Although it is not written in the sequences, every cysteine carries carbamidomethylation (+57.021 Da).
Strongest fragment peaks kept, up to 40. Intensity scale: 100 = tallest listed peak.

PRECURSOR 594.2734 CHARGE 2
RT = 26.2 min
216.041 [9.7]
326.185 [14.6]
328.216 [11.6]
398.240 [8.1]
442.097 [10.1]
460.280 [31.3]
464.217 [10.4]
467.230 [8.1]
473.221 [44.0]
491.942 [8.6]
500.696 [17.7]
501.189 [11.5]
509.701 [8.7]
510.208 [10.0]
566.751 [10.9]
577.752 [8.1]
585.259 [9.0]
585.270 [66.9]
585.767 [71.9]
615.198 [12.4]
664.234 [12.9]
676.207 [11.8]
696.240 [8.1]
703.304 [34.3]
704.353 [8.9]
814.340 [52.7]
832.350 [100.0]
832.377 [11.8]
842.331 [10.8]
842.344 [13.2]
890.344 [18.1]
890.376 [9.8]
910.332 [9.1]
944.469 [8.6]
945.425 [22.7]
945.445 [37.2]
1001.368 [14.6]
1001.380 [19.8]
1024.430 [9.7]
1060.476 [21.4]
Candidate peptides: {"QNIEY(+79.97)EALK": "confident, 99%"}
Chemical formula: C49H79N12O20P; Calculated mass: 1186.5271 Da; Share of listed intensity explained: 56%; Cleavages seen: 4 of 8; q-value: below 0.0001; Species: Homo sapiens; Precursor neutral mass: 1186.532 Da
Peak assignments: 460.280 y4, 703.304 y5, 832.350 y6, 945.425 y7, 473.221 y7++, 814.340 y6-H2O, 464.217 y7-H2O++, 467.230 b4-H2O, 910.332 b7-H2O, 585.270 parent-H2O++, 585.767 parent-NH3++, 216.041 Imm-Y(ph)

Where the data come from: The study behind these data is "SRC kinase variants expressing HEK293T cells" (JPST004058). Sample species: Homo sapiens. Sample conditions: strain: HEK293T; material: cell lysate; extract: TiO2 phosphopeptide enrichment. The digesting enzyme was trypsin.